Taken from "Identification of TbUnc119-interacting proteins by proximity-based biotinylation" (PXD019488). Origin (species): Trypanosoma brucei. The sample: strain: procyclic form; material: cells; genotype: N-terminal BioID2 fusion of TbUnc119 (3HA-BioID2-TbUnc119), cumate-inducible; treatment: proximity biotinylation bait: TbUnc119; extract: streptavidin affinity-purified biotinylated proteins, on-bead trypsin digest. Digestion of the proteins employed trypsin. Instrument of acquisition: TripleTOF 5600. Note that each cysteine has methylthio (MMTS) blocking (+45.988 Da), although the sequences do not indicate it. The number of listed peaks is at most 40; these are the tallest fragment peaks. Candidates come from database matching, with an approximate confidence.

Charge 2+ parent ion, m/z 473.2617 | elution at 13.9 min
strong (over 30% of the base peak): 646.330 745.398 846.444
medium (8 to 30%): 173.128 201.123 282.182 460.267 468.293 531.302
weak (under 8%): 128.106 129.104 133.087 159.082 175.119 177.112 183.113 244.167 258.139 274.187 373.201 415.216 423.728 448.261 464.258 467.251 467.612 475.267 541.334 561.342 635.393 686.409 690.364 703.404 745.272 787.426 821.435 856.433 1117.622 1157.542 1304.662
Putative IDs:
* VTVDAWVR | 99%
Molecular formula: C43H68N12O12; Theoretical neutral mass: 944.5080 Da; Precursor error: +0.9 ppm; Share of listed intensity explained: 78%; Backbone bonds with an ion: 7 of 7; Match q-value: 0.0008; Protein match: Pyruvate, phosphate dikinase (Tb11.02.4150, Q385E1); Position in protein: 119-126; Protein's organism: Trypanosoma brucei; Residues whose order the peaks leave open: none
What each peak is: 175.119 y1; 274.187 y2; 460.267 y3; 531.302 y4; 646.330 y5; 745.398 y6; 373.201 y6^2; 846.444 y7; 423.728 y7^2; 201.123 b2; 415.216 b4; 183.113 b2-18; 282.182 b3-18; 173.128 a2; 464.258 precursor-18^2